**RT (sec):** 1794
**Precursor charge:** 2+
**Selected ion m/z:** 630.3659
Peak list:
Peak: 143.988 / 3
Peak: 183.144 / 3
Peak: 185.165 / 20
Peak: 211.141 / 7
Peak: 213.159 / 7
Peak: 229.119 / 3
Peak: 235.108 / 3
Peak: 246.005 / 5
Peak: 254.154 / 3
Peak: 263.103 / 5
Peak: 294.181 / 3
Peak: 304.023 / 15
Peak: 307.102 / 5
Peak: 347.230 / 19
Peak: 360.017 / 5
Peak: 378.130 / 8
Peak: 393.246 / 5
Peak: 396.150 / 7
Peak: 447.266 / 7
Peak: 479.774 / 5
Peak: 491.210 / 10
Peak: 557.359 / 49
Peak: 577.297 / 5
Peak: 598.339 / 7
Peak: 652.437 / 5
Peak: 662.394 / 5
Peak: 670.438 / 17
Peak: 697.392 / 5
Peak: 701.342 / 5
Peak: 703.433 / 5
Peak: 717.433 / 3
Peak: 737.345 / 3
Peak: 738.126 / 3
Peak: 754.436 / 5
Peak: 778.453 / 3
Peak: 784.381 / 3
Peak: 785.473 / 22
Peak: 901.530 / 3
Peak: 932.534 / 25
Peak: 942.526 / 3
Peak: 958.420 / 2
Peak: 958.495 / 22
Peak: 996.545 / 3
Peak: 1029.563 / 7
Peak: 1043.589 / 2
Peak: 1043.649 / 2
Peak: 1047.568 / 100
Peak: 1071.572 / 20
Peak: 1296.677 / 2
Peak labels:
347.230,y3
557.359,y5
670.438,y6
785.473,y7
393.246,y7^2
932.534,y8
1047.568,y9
213.159,b2
652.437,y6-H2O
1029.563,y9-H2O
996.545,b9-H2O
185.165,a2
229.119,int. ID
235.108,int. DF-CO
263.103,int. DF
378.130,int. DFD
491.210,int. IDFD
Candidate: VIDFDLPITVK [99%]
Molecular formula: C60H98N12O17
Theoretical neutral mass: 1258.7173 Da
Error: -0.0 ppm
Matched intensity: 63%
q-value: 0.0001
Measured neutral mass: 1258.717 Da
Residues the ladder does not order: V1-I2, P7-I8, T9-K11

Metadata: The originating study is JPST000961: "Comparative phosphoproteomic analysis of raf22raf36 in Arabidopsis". Organism: Arabidopsis thaliana. Protease used: trypsin. Instrument: TripleTOF 5600.